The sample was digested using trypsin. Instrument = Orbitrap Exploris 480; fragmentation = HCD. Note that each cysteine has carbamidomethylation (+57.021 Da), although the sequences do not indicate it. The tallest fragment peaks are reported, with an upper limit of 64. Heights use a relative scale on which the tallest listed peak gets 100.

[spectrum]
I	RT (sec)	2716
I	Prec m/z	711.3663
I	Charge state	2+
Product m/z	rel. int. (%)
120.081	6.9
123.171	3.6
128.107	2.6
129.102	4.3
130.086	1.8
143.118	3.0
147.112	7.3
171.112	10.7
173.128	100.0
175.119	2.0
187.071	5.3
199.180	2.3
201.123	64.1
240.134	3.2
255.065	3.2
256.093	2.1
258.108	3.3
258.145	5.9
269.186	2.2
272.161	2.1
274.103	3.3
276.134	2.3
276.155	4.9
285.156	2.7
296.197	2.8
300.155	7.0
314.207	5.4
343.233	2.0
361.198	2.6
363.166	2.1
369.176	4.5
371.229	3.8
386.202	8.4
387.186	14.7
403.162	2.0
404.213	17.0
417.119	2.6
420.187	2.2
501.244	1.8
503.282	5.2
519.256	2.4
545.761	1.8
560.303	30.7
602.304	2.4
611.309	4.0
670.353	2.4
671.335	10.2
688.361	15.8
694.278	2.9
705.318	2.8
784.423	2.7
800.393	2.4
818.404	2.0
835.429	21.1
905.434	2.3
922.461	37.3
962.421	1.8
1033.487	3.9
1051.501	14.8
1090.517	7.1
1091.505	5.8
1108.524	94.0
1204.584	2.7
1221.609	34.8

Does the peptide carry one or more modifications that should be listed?
No reportable modification.

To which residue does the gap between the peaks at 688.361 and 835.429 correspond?
Gap: 147.068 | Match: phenylalanine (F) | Residue mass: 147.068

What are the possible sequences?
SIIGESFQGVQEK
ID confidence: almost certain, 99%

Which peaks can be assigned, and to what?
147.112: y1, 276.155: y2, 404.213: y3, 503.282: y4, 560.303: y5, 688.361: y6, 835.429: y7, 922.461: y8, 1051.501: y9, 1108.524: y10, 1221.609: y11, 611.309: y11++, 201.123: b2, 314.207: b3, 371.229: b4, 129.102: y1-H2O, 130.086: y1-NH3, 258.145: y2-H2O, 386.202: y3-H2O, 387.186: y3-NH3, 670.353: y6-H2O, 671.335: y6-NH3, 818.404: y7-NH3, 905.434: y8-NH3, 1033.487: y9-H2O, 1090.517: y10-H2O, 1091.505: y10-NH3, 545.761: y10-H2O++, 1204.584: y11-NH3, 602.304: y11-H2O++, 296.197: b3-H2O, 173.128: a2, 343.233: a4, 143.118: internal-IG-CO, 171.112: internal-IG, 187.071: internal-GE, 256.093: internal-GES-H2O, 258.108: internal-QE, 274.103: internal-GES, 276.134: internal-FQ, 285.156: internal-QGV, 300.155: internal-IGE, 363.166: internal-SFQ, 420.187: internal-SFQG, 120.081: imm. F